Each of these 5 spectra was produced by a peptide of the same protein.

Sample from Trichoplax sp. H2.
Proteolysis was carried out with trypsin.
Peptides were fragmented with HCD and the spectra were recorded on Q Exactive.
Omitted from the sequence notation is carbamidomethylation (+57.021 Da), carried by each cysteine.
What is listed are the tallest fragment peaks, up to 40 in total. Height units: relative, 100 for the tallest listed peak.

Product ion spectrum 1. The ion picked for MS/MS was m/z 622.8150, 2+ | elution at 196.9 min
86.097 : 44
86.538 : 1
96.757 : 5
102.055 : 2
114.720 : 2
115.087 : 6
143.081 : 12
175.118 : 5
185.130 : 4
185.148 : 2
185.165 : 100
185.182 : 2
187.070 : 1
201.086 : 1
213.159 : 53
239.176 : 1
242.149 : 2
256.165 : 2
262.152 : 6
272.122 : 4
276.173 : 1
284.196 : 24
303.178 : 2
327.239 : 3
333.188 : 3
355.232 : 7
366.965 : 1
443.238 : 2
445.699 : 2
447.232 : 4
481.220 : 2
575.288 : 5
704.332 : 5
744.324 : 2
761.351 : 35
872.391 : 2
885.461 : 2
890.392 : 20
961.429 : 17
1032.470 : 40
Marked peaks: 175.12 (y1); 262.15 (y2); 333.19 (y3); 447.23 (y4); 575.29 (y5); 704.33 (y6); 761.35 (y7); 890.39 (y8); 445.70 (y8++); 961.43 (y9); 481.22 (y9++); 1032.47 (y10); 213.16 (b2); 284.20 (b3); 355.23 (b4); 744.32 (y7-NH3); 872.39 (y8-H2O); 185.17 (a2); 327.24 (a4); 115.09 (int(AA-CO)); 143.08 (int(AA)); 185.13 (int(IA)); 187.07 (int(EG)); 201.09 (int(AE)); 256.17 (int(IAA)); 272.12 (int(AAE)); 86.10 (imm. L/I); 102.06 (imm. E)
Best match: VIAAEGEQNASR [near certain]

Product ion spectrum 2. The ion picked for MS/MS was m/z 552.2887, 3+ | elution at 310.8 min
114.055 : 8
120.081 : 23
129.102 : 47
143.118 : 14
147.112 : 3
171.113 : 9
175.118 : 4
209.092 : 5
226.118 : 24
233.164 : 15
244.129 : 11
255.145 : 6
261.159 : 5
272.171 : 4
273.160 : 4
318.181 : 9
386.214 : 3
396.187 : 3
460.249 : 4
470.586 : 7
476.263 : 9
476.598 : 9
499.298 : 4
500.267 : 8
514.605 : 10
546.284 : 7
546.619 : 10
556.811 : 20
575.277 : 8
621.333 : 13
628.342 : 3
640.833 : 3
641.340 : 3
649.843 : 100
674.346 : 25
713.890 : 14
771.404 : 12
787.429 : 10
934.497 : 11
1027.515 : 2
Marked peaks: 175.12 (y1); 272.17 (y2); 386.21 (y3); 499.30 (y4); 628.34 (y5); 500.27 (y8++); 556.81 (y9++); 621.33 (y10++); 649.84 (y11++); 713.89 (y12++); 476.26 (y12+++); 771.40 (y13++); 514.61 (y13+++); 114.06 (b1); 1027.52 (b9); 255.15 (y2-NH3); 640.83 (y11-H2O++); 396.19 (b4-H2O); 546.28 (precursor-H2O+++); 244.13 (int(DK)); 476.60 (y12+++ 13C); 546.62 (precursor-H2O+++ 13C); 641.34 (y11-H2O++ 13C)
Best match: (ac)-ADKGEISQREINPR [near certain]
Further peaks fit a co-eluting peptide: AVFIVDQNAK [z=2] - 147.11 (y1); 171.11 (b2); 318.18 (b3); 460.25 (y4); 575.28 (y5); 674.35 (y6); 787.43 (y7); 934.50 (y8)

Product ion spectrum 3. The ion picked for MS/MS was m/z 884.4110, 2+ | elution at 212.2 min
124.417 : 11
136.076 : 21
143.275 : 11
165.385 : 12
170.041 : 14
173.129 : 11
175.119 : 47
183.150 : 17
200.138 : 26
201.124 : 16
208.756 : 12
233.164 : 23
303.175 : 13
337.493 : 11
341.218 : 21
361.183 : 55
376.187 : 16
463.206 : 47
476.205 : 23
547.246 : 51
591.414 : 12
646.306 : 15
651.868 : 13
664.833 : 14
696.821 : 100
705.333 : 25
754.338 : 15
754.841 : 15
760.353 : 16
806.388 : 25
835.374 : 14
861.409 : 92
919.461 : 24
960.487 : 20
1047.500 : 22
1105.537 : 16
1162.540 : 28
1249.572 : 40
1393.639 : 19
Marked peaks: 175.12 (y1); 361.18 (y3); 476.21 (y4); 547.25 (y5); 646.31 (y6); 760.35 (y7); 861.41 (y8); 960.49 (y9); 1047.50 (y10); 696.82 (y13++); 754.34 (y14++); 376.19 (b3); 233.16 (a2); 173.13 (int(VT-CO)); 201.12 (int(VT)); 754.84 (y14++ 13C)
Best match: IFDPTM(ox)SVTNVADADR [near certain]

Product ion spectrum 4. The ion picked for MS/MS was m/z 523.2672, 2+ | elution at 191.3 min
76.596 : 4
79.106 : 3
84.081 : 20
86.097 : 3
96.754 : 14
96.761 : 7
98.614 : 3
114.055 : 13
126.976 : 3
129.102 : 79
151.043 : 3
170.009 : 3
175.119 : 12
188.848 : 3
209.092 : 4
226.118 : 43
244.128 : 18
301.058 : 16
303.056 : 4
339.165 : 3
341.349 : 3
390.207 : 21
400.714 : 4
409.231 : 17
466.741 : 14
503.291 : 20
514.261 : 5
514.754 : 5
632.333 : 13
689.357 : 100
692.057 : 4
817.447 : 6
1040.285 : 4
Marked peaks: 175.12 (y1); 390.21 (y3); 503.29 (y4); 632.33 (y5); 689.36 (y6); 817.45 (y7); 409.23 (y7++); 466.74 (y8++); 114.06 (b1); 400.71 (y7-NH3++); 339.17 (b3-H2O); 514.26 (precursor-H2O++); 514.75 (precursor-NH3++); 244.13 (int(DK)); 84.08 (imm. K-NH3); 86.10 (imm. L/I)
Best match: (ac)-ADKGEISQR [near certain]

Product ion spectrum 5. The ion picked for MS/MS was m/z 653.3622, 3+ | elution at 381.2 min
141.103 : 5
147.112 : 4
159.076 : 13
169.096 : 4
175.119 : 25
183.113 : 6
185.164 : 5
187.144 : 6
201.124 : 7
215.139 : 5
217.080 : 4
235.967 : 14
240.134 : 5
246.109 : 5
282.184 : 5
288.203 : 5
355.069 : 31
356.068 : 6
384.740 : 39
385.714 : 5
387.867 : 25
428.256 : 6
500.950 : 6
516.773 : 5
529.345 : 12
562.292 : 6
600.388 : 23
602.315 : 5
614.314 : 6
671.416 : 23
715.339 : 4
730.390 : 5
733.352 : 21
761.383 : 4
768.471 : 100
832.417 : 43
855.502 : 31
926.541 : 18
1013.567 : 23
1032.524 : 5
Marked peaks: 175.12 (y1); 288.20 (y2); 529.35 (y4); 600.39 (y5); 671.42 (y6); 768.47 (y7); 384.74 (y7++); 855.50 (y8); 428.26 (y8++); 926.54 (y9); 1013.57 (y10); 733.35 (b7); 832.42 (b8); 1032.52 (b10); 516.77 (b10++); 715.34 (b7-H2O); 141.10 (int(PA-CO)); 159.08 (int(SA)); 169.10 (int(PA)); 183.11 (int(IS-H2O)); 201.12 (int(IS)); 240.13 (int(PAA)); 246.11 (int(SAS))
Best match: AFKEAADVISASPAALQLR [near certain]

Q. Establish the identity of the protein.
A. Band 7 domain-containing protein (TRIADDRAFT_63487, B3RKW0, Trichoplax adhaerens).

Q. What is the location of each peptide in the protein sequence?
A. ADKGEISQR (2-10), ADKGEISQREINPR (2-15), IFDPTMSVTNVADADR (130-145), VIAAEGEQNASR (225-236), AFKEAADVISASPAALQLR (237-255).

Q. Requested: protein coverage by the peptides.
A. 61 of 304 residues covered (20%).